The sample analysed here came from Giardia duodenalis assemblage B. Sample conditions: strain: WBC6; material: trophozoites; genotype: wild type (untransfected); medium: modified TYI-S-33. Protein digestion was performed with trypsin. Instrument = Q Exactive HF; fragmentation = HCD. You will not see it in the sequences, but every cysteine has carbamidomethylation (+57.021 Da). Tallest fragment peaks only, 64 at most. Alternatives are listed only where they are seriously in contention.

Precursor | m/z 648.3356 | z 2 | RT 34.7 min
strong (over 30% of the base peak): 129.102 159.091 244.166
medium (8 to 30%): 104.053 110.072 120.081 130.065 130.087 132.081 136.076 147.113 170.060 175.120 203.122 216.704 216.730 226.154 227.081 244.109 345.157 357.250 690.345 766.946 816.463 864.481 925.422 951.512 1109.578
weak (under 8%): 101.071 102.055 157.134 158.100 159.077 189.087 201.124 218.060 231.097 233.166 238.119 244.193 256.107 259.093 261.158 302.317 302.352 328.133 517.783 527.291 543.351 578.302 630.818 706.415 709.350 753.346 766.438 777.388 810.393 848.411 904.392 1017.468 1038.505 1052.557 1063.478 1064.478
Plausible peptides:
1. WGTSGTYSVIPK (high, 99%)
PTMs: none | Chemical formula: C60H90N14O18 | Calculated mass: 1294.6558 Da | Precursor error: +0.7 ppm | Matched intensity: 51% | Observed mass: 1294.657 Da
Ion assignments: 244.17 y2; 159.09 imm. W; 129.10 y1-H2O; 136.08 imm. Y; 147.11 y1; 244.11 b2; 226.15 y2-H2O; 357.25 y3; 1109.58 y11; 951.51 y9; 864.48 y8; 345.16 b3; 130.09 y1-NH3; 706.42 y6; 543.35 y5; 1052.56 y10; 517.78 y10-H2O 2+; 159.08 internal GT; 189.09 internal TS
Looks chimeric with: EEIDTMAANFR, 2+, precursor 648.79. Ions: 175.12 y1; 259.09 b2; 578.30 y5; 709.35 y6; 810.39 y7; 925.42 y8; 1038.51 y9